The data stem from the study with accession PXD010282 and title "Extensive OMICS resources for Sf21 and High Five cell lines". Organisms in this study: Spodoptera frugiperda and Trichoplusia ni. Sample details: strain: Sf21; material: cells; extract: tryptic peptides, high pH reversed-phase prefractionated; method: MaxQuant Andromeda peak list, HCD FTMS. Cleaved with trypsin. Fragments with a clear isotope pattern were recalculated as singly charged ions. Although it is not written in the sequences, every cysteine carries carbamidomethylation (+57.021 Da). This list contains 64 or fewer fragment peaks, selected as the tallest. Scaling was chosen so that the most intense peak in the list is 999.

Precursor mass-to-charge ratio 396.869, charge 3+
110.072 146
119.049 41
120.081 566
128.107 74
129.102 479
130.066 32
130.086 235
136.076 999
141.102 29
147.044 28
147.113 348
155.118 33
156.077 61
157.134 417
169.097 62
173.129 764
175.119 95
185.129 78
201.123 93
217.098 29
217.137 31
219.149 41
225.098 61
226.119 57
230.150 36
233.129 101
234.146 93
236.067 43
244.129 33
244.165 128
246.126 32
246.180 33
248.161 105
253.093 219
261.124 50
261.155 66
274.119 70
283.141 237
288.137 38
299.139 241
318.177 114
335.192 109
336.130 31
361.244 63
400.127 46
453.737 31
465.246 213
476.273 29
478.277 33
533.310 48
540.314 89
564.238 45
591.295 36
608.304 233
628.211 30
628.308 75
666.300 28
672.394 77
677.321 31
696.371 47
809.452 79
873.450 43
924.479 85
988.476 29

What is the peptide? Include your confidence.
SIDHM(ox)IDLTK
Conf.: near certain, 99%

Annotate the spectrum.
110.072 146 Imm-H
119.049 41 n/a
120.081 566 n/a
128.107 74 n/a
129.102 479 y1-H2O
130.066 32 n/a
130.086 235 y1-NH3
136.076 999 n/a
141.102 29 n/a
147.044 28 n/a
147.113 348 y1
155.118 33 n/a
156.077 61 n/a
157.134 417 n/a
169.097 62 n/a
173.129 764 a2
175.119 95 n/a
185.129 78 n/a
201.123 93 b2
217.098 29 n/a
217.137 31 n/a
219.149 41 n/a
225.098 61 n/a
226.119 57 n/a
230.150 36 y2-H2O
233.129 101 n/a
234.146 93 n/a
236.067 43 n/a
244.129 33 n/a
244.165 128 n/a
246.126 32 n/a
246.180 33 n/a
248.161 105 y2
253.093 219 n/a
261.124 50 n/a
261.155 66 n/a
274.119 70 n/a
283.141 237 n/a
288.137 38 n/a
299.139 241 n/a
318.177 114 n/a
335.192 109 n/a
336.130 31 n/a
361.244 63 y3
400.127 46 int DHM(ox)
453.737 31 n/a
465.246 213 n/a
476.273 29 y4
478.277 33 n/a
533.310 48 n/a
540.314 89 n/a
564.238 45 n/a
591.295 36 n/a
608.304 233 n/a
628.211 30 n/a
628.308 75 n/a
666.300 28 n/a
672.394 77 y6-CH4SO
677.321 31 n/a
696.371 47 n/a
809.452 79 y7-CH4SO
873.450 43 y7
924.479 85 y8-CH4SO
988.476 29 y8